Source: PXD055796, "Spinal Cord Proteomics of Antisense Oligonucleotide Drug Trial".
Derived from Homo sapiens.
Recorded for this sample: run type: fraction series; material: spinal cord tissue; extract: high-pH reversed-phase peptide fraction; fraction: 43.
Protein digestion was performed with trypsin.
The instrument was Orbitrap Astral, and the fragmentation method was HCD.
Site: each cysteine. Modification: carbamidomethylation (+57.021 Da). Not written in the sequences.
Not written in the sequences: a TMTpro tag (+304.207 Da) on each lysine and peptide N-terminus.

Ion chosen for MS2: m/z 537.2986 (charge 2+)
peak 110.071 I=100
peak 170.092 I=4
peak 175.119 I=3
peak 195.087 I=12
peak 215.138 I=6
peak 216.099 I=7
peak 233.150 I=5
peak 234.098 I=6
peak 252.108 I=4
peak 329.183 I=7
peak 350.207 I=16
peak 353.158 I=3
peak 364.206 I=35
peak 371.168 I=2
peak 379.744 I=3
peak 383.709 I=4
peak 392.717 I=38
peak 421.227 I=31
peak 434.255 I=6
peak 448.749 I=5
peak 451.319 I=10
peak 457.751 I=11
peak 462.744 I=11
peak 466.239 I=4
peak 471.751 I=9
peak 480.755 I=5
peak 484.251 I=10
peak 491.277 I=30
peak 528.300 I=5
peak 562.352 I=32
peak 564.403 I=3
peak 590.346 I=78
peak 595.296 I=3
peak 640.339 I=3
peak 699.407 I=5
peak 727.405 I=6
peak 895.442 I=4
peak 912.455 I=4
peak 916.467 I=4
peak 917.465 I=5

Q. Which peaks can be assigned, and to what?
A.
233.150: y_2
484.251: y_5
640.339: y_7
434.255: b_1
491.277: b_2
590.346: b_3
727.405: b_4
364.206: b_4++
392.717: b_5++
421.227: b_6++
471.751: b_7++
215.138: y_2-H2O
329.183: y_4-H2O
466.239: y_5-H2O
383.709: b_5-H2O++
462.744: b_7-H2O++
562.352: a_3
699.407: a_4
195.087: int HG
216.099: int GGT
252.108: int HGG
353.158: int HGGT
110.071: H immonium

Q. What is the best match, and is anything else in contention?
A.
- EGVHGGTL, probability 0.99

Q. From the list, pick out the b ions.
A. b1, b2, b3, b4, b5, b6 and b7.

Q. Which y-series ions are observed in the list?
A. y2, y5 and y7.

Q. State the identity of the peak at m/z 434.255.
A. It is b_1 at m/z 434.255: the first residue (E), charge 1+.